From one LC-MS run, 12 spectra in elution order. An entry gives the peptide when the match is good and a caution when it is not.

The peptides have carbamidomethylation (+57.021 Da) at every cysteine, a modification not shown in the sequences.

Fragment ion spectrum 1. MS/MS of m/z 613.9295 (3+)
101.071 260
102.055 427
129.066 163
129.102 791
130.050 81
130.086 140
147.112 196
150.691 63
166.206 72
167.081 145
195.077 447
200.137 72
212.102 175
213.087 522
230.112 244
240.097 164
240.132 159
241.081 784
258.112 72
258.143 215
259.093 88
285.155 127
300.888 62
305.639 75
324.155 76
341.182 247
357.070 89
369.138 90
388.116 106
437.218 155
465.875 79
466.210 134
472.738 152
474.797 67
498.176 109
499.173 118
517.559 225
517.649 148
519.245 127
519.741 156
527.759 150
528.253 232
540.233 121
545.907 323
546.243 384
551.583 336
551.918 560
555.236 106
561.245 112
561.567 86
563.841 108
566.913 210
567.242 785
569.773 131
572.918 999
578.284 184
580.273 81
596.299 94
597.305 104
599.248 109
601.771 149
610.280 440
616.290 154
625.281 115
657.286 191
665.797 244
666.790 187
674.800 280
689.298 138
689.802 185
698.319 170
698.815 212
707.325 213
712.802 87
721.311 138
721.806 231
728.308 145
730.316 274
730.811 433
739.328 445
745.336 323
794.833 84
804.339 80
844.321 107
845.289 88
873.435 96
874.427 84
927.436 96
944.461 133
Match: none found

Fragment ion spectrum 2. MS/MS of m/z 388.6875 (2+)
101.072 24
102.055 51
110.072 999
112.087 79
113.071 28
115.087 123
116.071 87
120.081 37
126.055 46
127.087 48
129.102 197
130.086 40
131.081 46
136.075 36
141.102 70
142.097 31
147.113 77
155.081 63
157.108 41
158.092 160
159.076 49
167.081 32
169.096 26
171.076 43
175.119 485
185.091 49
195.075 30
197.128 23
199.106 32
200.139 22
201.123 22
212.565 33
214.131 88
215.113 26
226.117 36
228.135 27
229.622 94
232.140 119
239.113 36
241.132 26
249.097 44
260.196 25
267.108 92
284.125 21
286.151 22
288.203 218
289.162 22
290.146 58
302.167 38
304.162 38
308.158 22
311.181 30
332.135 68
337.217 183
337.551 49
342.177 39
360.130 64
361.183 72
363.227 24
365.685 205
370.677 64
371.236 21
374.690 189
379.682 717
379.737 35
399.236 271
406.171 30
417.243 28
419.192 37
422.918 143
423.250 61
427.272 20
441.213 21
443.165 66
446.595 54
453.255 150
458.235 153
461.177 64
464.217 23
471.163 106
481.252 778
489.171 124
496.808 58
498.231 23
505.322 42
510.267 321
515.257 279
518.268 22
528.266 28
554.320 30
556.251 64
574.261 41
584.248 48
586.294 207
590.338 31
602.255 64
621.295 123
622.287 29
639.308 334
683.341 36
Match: none found

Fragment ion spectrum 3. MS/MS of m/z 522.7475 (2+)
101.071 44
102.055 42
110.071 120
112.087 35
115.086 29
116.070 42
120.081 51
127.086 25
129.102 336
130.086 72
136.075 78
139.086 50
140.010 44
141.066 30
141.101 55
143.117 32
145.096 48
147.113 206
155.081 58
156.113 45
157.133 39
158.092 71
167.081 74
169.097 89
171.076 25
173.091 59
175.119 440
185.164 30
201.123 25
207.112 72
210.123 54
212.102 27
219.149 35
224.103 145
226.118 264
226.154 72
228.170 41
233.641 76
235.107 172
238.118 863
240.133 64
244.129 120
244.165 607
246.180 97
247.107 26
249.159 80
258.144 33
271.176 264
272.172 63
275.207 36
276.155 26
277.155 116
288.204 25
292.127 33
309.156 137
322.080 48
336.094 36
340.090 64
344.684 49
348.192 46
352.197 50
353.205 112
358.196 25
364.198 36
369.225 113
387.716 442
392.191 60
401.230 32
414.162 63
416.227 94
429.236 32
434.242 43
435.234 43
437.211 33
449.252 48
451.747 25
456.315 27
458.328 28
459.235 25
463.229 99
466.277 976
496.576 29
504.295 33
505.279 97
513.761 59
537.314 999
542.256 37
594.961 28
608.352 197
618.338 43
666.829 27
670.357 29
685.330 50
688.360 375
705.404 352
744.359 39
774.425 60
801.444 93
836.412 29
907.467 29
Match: no reliable match

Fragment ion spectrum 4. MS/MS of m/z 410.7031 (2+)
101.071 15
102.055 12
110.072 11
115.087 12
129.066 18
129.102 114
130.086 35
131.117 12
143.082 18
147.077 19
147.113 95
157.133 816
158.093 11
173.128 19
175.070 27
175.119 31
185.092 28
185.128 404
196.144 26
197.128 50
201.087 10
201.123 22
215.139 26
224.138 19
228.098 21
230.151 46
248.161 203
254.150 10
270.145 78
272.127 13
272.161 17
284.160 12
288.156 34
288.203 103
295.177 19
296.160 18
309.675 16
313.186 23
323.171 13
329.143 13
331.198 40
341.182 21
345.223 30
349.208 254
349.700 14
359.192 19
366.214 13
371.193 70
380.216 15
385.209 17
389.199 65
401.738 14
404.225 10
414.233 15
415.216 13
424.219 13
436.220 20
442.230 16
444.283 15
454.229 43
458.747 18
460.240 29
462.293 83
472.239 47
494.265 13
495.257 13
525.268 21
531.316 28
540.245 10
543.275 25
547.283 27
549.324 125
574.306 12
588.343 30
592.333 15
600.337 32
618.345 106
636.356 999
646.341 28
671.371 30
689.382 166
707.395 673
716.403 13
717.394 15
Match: no confident match

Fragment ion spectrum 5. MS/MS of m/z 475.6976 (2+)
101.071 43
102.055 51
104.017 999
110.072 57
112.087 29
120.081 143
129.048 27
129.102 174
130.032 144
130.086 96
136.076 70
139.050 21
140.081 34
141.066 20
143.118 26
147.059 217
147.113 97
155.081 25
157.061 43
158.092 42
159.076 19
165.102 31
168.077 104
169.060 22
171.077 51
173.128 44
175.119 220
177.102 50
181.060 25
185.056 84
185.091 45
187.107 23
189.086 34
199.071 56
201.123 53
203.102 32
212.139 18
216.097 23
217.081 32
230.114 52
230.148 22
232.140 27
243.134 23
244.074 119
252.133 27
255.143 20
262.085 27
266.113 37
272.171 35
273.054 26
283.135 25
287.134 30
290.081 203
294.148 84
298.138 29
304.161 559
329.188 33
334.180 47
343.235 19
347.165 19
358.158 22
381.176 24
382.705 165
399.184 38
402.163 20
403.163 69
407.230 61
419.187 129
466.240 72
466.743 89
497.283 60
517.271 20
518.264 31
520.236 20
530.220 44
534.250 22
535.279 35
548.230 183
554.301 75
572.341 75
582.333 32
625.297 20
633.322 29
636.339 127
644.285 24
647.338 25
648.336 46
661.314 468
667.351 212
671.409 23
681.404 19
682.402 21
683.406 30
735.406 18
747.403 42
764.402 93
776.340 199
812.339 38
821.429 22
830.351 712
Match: none found

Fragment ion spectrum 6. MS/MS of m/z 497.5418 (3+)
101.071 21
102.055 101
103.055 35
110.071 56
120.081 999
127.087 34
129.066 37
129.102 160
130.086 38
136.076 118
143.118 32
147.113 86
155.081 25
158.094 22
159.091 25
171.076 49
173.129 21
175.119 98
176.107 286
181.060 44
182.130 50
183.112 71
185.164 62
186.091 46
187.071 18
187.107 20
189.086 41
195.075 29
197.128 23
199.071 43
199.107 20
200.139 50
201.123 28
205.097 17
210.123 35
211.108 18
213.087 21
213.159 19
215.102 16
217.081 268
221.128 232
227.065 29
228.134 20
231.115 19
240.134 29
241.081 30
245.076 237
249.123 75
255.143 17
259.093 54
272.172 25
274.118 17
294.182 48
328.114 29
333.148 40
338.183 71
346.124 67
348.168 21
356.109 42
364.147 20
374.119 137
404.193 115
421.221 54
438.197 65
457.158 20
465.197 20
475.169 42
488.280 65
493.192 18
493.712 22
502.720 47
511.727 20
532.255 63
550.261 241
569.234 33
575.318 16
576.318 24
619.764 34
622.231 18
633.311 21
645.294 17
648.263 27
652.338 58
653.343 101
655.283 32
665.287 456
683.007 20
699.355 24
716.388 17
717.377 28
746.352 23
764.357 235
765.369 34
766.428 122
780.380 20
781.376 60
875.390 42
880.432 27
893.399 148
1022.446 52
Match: no reliable match

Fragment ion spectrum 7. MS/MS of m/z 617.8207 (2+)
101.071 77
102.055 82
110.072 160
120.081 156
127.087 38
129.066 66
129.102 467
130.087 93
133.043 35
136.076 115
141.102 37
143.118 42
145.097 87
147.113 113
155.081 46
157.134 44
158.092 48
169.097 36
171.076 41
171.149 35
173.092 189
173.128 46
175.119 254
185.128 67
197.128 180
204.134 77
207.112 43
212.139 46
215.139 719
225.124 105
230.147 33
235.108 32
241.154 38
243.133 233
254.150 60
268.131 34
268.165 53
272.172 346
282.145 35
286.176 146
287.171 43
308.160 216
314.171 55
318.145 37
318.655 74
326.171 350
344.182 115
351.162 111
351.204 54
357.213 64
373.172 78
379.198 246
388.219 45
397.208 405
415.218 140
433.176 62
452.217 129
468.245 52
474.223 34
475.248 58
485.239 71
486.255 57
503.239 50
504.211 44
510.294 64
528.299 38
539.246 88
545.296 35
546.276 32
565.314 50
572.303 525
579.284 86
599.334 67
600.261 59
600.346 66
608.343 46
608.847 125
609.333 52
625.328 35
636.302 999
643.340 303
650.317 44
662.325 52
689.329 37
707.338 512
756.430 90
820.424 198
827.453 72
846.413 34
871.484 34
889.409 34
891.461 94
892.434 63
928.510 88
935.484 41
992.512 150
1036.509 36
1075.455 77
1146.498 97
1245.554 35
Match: ITAEIFSPNDK
Confidence in the match: favoured, 65%
Could also be: other [outside chance, 35%]
Fragment matches:
- Imm-E, 102.06
- Imm-F, 120.08
- y1-H2O, 129.10
- y1-NH3, 130.09
- y1, 147.11
- b2-H2O, 197.13
- b2, 215.14
- b3-H2O, 268.17
- b3, 286.18
- AEI internal, 314.17
- b4-H2O, 397.21
- b4, 415.22
- b5-H2O, 510.29
- b5, 528.30
- y6-H2O, 689.33
- y6, 707.34
- y7, 820.42

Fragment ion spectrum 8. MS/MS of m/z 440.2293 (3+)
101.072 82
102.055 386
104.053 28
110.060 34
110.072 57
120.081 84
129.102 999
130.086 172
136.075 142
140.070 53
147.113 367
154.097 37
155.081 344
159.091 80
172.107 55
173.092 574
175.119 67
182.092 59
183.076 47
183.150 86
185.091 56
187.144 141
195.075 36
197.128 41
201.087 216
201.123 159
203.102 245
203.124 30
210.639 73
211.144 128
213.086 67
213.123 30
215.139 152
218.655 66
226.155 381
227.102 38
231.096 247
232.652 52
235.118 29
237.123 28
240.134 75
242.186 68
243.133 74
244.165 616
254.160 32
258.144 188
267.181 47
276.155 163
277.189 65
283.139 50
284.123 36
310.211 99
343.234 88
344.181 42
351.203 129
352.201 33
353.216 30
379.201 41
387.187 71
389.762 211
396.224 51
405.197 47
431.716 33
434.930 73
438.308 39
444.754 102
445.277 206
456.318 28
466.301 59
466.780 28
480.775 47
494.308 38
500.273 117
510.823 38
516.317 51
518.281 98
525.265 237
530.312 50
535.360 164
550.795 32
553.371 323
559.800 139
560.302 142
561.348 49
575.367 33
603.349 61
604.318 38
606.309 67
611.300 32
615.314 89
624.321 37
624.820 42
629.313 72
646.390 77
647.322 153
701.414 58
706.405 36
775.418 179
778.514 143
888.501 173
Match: unidentified

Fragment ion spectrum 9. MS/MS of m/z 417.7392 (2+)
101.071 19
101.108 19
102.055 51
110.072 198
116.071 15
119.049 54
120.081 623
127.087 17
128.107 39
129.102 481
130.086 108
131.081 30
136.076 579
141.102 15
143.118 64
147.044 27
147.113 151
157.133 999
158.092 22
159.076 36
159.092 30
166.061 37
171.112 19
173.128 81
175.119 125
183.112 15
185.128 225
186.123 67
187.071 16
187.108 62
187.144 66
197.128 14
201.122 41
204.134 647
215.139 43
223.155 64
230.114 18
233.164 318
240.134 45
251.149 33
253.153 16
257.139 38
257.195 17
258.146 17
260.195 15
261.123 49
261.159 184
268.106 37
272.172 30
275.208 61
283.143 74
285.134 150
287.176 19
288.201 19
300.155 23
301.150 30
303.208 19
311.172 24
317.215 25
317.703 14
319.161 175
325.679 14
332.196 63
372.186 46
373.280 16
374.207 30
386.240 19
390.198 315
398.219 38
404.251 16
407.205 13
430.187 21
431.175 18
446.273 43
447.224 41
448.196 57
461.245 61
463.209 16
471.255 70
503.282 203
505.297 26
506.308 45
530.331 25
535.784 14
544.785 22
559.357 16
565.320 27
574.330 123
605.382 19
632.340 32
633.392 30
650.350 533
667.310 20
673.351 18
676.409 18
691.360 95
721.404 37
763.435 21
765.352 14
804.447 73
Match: AIFLADGK
Confidence in the match: secure, 98%
Could also be: n/a
Chemical formula: C39H63N9O11
Precursor mass error: -1.0 ppm
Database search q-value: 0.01
From protein: Coronin-1B (Coro1b, Q9WUM3)
Fragment matches:
- Imm-K, 101.11
- Imm-F, 120.08
- y1-H2O, 129.10
- y1-NH3, 130.09
- y1, 147.11
- a2, 157.13
- AD-CO internal, 159.08
- b2, 185.13
- y2-H2O, 186.12
- AD internal, 187.07
- y2-NH3, 187.11
- y2, 204.13
- IF-CO internal, 233.16
- IF internal, 261.16
- LAD internal, 300.16
- y3-H2O, 301.15
- y3, 319.16
- y6^2, 325.68
- b3, 332.20
- y4-H2O, 372.19
- y4, 390.20
- FLAD internal, 447.22
- y5, 503.28
- y6-H2O, 632.34
- y6, 650.35
- y7, 763.44

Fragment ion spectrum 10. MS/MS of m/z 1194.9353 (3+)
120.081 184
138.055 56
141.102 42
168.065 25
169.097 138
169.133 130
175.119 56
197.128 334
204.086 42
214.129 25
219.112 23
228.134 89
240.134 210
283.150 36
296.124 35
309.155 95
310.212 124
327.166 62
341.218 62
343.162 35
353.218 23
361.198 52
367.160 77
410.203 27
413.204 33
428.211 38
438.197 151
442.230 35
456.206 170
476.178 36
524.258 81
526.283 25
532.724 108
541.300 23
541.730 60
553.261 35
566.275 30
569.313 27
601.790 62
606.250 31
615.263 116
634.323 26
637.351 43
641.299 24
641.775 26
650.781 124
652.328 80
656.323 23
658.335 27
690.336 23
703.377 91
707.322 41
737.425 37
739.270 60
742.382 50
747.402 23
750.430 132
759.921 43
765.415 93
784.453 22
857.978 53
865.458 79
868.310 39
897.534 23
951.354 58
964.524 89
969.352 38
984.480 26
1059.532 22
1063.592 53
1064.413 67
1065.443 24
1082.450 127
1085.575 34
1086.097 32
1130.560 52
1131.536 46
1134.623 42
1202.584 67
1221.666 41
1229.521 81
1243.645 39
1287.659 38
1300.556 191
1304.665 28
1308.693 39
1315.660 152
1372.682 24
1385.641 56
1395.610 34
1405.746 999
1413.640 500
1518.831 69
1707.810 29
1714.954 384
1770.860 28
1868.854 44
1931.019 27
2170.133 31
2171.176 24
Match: unidentified

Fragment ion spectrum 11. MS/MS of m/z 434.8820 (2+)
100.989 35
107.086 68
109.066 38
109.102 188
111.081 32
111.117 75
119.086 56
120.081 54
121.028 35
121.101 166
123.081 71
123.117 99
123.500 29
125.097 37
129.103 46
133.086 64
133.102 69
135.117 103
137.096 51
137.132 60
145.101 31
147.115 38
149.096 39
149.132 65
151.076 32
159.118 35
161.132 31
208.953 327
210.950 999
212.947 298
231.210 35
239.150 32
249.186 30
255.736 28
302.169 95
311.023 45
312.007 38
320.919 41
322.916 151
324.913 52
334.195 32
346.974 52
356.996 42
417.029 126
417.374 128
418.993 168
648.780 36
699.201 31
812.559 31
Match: no reliable match

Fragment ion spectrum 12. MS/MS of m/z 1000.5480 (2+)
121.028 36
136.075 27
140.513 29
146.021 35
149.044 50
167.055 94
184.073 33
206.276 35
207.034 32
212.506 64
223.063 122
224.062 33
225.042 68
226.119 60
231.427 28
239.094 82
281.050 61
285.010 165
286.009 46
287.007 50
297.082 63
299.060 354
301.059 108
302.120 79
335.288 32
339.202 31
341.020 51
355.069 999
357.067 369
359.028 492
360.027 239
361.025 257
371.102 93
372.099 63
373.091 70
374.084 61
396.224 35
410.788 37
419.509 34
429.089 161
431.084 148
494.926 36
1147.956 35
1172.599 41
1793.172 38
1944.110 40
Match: none found

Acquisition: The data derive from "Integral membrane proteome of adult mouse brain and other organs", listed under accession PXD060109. The analysed material came from Mus musculus. Membrane preparations extracted with 100 mM Na2CO3 pH 11, pellets solubilized in ComplexioLyte91, short SDS-PAGE, in-gel tryptic digestion; nanoLC C18 reversed-phase, LTQ Orbitrap XL (also Q Exactive HF-X), label-free quantification. The sample was digested using trypsin.